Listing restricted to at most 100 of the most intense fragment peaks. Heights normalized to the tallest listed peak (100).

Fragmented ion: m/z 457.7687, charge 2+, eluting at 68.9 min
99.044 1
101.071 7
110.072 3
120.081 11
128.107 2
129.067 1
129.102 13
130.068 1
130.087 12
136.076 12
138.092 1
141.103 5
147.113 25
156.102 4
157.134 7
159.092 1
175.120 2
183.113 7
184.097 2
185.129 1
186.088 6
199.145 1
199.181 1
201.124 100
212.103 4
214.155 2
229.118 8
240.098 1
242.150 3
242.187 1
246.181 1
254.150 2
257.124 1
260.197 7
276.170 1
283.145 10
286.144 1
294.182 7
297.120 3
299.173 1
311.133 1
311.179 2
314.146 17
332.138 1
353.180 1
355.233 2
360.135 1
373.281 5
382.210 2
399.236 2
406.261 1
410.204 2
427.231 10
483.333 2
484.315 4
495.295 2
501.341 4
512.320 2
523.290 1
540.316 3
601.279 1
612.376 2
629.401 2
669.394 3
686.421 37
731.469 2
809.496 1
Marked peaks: 101.071 [immonium Q], 129.102 [y1-18], 130.087 [y1-17], 147.113 [y1], 186.088 [int GQ], 201.124 [a2], 214.155 [int QL-28], 229.118 [b2], 242.150 [int QL], 242.187 [y2-18], 257.124 [int QQ], 260.197 [y2], 299.173 [int LGQ], 314.146 [int GQQ], 355.233 [int QLL], 373.281 [y3], 427.231 [int LGQQ], 483.333 [y4-18], 484.315 [y4-17], 501.341 [y4], 612.376 [y5-17], 629.401 [y5], 669.394 [y6-17], 686.421 [y6]
Peptide matches: {"DLGQQLLK": 0.99}
Modified residues: none
Elemental formula: C40H71N11O13
Bond coverage: 6 of 7

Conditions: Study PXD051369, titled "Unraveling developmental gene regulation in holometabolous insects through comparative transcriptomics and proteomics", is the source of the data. Biological source: Bombyx mori. Recorded for this sample: material: whole animal; time: egg, freshly laid (white); stage: egg. Proteolysis was carried out with trypsin. Fragmentation: HCD; instrument: Orbitrap Exploris 480.